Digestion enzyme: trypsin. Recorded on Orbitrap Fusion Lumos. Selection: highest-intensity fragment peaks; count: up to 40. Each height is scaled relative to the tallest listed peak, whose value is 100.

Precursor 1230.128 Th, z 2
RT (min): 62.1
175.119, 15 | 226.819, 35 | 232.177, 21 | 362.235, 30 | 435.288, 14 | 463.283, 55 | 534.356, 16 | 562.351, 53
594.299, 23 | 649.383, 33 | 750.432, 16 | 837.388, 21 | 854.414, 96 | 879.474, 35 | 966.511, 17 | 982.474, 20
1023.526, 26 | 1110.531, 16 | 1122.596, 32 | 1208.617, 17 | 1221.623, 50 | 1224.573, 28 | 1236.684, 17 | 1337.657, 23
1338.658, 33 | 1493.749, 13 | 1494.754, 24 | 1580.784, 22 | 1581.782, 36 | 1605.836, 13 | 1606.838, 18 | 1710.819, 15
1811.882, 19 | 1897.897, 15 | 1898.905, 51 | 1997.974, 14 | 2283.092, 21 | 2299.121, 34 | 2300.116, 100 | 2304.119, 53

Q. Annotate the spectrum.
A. 175.119 -> y1+ +R; 594.299 -> y5+; 854.414 -> y7+ +PY; 982.474 -> y8+ +Q; 1110.531 -> y9+ +Q; 1224.573 -> y10+ +N; 1337.657 -> y11+ +L; 1493.749 -> y13+ +GV; 1580.784 -> y14+ +S; 1897.897 -> y17+ +STE; 362.235 -> b1+ +[+304.2071]-G; 463.283 -> b2+ +T; 562.351 -> b3+ +V; 649.383 -> b4+ +S; 750.432 -> b5+ +T; 879.474 -> b6+ +E; 966.511 -> b7+ +S; 1023.526 -> b8+ +G; 1122.596 -> b9+ +V; 1605.836 -> b13+; 837.388 -> y7-NH3+; 435.288 -> a2+; 534.356 -> a3+; 1221.623 -> p-NH3++; 1338.658 -> y11+ iso1; 1581.782 -> y14+ iso1; 1606.838 -> b13+ iso1

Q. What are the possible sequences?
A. [+304.2071]-GTVSTESGVLNQQPYGFNTR, secure

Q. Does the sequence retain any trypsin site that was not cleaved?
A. Count: 0.